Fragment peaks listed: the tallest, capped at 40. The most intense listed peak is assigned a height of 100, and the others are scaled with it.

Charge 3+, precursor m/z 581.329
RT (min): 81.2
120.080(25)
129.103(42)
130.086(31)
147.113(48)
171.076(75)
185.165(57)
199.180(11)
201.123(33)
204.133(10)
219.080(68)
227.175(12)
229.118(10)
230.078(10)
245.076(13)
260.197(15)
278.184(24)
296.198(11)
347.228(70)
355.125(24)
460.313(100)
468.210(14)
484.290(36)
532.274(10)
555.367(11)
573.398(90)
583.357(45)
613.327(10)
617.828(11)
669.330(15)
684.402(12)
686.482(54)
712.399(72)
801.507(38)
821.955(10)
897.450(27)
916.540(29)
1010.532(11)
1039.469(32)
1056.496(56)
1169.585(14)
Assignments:
y1 +K 147.113
y2 +L 260.197
y3 +S 347.228
y4 +L 460.313
y5 +L 573.398
y6 +L 686.482
y7 +D 801.507
y8 +D 916.540
y14++ 821.955
b4 484.290
b5 +V 583.357
b6 +E 712.399
b9 +NDD 1056.496
b10 +L 1169.585
y1-H2O 129.103
y1-NH3 130.086
b9-NH3 1039.469
a2 185.165
a6 684.402
internal LL-CO 199.180
internal LS 201.123
internal LL 227.175
internal VE 229.118
internal ND 230.078
Proposed sequence: VIRDVENDDLLLSLK
Estimated confidence: 0.99
Mods: none | Elemental formula: C76H132N20O26 | Calculated monoisotopic mass: 1740.9622 Da | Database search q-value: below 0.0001 | From protein: Flagellar motor switch protein FliG (fliG, P23448) | Location: 255-269 | Species: Bacillus subtilis | Order not shown by the fragments: I2-D4

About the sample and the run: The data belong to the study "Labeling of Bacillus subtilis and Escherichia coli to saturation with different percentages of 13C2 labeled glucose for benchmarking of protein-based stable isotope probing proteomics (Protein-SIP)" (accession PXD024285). The study's record names Escherichia coli and Bacillus subtilis subsp. subtilis 6051-HGW. The sample: strain: ATCC 6051; material: cells; medium: Bacillus minimal medium with glucose; treatment: glucose-2-13C labeling; dose: 0% 13C2 glucose (natural abundance). Digestion was done with trypsin. How were the spectra acquired? On Q Exactive Plus, using HCD.